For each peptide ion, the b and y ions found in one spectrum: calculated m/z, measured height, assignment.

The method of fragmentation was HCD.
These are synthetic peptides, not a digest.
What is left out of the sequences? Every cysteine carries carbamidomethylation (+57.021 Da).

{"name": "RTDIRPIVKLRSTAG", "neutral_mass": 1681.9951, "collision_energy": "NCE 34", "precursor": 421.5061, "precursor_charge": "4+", "peaks": [[147.076, 6, "y2"], [258.156, 2, "b2"], [321.688, 10, "b5(2+)"], [366.722, 2, "y7(2+)"], [370.214, 9, "b6(2+)"], [373.183, 100, "b3"], [398.256, 1, "b10(3+)"], [426.756, 20, "b7(2+)"], [437.614, 12, "y12(3+)"], [450.289, 2, "b11(3+)"], [476.290, 8, "b8(2+)"], [479.300, 2, "b12(3+)"], [486.267, 3, "b4"], [491.257, 7, "y5"], [512.983, 9, "b13(3+)"], [521.324, 2, "y10(2+)"], [536.662, 3, "b14(3+)"], [540.338, 5, "b9(2+)"], [596.880, 2, "b10(2+)"], [599.375, 1, "y11(2+)"], [655.917, 1, "y12(2+)"], [732.436, 9, "y7"], [831.505, 1, "y8"]]}

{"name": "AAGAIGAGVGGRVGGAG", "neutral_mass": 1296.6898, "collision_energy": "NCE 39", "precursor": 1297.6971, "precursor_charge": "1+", "peaks": [[200.103, 63, "b3"], [271.140, 100, "b4"], [360.188, 14, "y5"], [384.224, 14, "b5"], [569.304, 29, "b8"], [573.310, 18, "y7"], [630.332, 31, "y8"], [786.422, 26, "y10"], [938.517, 32, "b12"], [1155.623, 14, "y15"]]}

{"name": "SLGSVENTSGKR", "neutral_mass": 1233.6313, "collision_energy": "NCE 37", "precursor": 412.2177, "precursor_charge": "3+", "peaks": [[175.119, 48, "y1"], [201.123, 39, "b2"], [224.137, 2, "y4(2+)"], [258.145, 4, "b3"], [274.661, 3, "y5(2+)"], [303.214, 5, "y2"], [331.683, 4, "y6(2+)"], [345.177, 3, "b4"], [360.235, 20, "y3"], [396.204, 7, "y7(2+)"], [445.738, 5, "y8(2+)"], [447.267, 44, "y4"], [489.254, 2, "y9(2+)"], [517.765, 3, "y10(2+)"], [548.315, 45, "y5"], [662.358, 94, "y6"], [791.401, 100, "y7"], [890.469, 11, "y8"], [1034.522, 1, "y10"]]}

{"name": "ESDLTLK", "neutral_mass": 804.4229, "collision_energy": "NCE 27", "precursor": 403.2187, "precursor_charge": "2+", "peaks": [[147.113, 50, "y1"], [217.082, 4, "b2"], [237.668, 1, "y4(2+)"], [260.197, 41, "y2"], [295.181, 1, "y5(2+)"], [332.109, 1, "b3"], [338.697, 4, "y6(2+)"], [361.245, 100, "y3"], [474.329, 28, "y4"], [589.356, 43, "y5"], [676.388, 15, "y6"]]}

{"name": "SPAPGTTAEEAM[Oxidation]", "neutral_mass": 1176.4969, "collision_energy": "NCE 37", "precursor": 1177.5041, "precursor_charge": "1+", "peaks": [[166.053, 27, "y1"], [185.092, 39, "b2"], [237.090, 28, "y2"], [256.129, 100, "b3"], [353.182, 6, "b4"], [366.133, 5, "y3"], [410.203, 65, "b5"], [511.251, 13, "b6"], [612.299, 3, "b7"], [812.378, 6, "b9"], [922.382, 11, "y9"]]}

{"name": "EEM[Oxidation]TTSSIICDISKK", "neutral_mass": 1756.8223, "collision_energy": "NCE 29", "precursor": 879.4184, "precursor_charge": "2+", "peaks": [[147.113, 76, "y1"], [259.092, 16, "b2"], [275.208, 18, "y2"], [362.240, 28, "y3"], [406.128, 32, "b3"], [475.324, 22, "y4"], [590.351, 23, "y5"], [750.376, 95, "y13(2+)"], [750.381, 95, "y6"], [863.466, 68, "y7"], [976.550, 27, "y8"], [1063.582, 64, "y9"], [1150.614, 100, "y10"], [1251.661, 70, "y11"], [1352.709, 52, "y12"]]}